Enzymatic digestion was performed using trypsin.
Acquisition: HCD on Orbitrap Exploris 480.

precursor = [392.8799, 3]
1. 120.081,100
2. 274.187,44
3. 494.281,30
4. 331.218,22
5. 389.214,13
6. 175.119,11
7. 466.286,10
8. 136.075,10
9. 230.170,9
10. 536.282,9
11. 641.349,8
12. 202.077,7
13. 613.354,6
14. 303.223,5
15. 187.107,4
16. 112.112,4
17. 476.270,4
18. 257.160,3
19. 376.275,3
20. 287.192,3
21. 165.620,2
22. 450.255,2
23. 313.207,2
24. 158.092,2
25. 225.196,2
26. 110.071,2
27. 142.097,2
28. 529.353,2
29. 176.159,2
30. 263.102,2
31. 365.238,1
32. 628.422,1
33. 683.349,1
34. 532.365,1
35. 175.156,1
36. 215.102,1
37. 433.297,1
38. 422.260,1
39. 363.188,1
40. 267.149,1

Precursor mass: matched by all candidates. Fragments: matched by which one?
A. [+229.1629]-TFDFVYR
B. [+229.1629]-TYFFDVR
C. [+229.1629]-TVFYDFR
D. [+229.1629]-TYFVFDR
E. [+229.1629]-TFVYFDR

B, namely [+229.1629]-TYFFDVR.

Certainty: 0.99
Explained peaks: 175.119: y(1) | 274.187: y(2) | 389.214: y(3) | 536.282: y(4) | 683.349: y(5) | 331.218: b(1) | 494.281: b(2) | 641.349: b(3) | 158.092: y(1)-NH3 | 257.160: y(2)-NH3 | 476.270: b(2)-H2O | 303.223: a(1) | 466.286: a(2) | 613.354: a(3) | 187.107: int(DV-CO) | 215.102: int(DV) | 263.102: int(FD) | 120.081: immonium F | 136.075: immonium Y | 230.170: whole tag